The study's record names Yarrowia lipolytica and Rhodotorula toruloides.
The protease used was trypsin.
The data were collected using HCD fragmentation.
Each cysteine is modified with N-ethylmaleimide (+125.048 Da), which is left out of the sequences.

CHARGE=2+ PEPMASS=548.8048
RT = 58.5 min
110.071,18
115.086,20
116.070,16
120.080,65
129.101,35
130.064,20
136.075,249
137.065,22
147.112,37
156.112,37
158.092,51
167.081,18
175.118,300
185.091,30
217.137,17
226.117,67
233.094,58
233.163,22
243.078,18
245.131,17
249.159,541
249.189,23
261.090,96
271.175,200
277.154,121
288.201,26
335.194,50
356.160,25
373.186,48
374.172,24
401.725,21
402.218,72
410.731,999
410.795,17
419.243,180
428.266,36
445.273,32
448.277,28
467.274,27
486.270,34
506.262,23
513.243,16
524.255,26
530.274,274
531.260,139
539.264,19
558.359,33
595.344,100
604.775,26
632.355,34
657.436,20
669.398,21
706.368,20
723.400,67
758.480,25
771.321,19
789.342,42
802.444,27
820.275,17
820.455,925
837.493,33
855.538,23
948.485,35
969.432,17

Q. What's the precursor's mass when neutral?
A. It comes to 1095.595 Da, via (m/z − 1.00728) × 2.

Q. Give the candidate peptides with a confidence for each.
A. YLPQFITSK 99%

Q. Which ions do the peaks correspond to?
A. 120.080 = Imm-F; 129.101 = y1-H2O; 136.075 = Imm-Y; 147.112 = y1; 226.117 = int PQ; 249.159 = a2; 277.154 = b2; 335.194 = y3; 373.186 = int PQF; 401.725 = y7-H2O++; 402.218 = y7-NH3++; 410.731 = y7++; 448.277 = y4; 467.274 = y8++; 486.270 = int LPQF; 595.344 = y5; 706.368 = y6-NH3; 723.400 = y6; 802.444 = y7-H2O; 820.455 = y7
Likely co-fragmented peptide: KEEEWSPTVLGLQK, 3+, precursor 548.63. Ions: 445.273 = y4; 558.359 = y5; 758.480 = y7; 789.342 = b6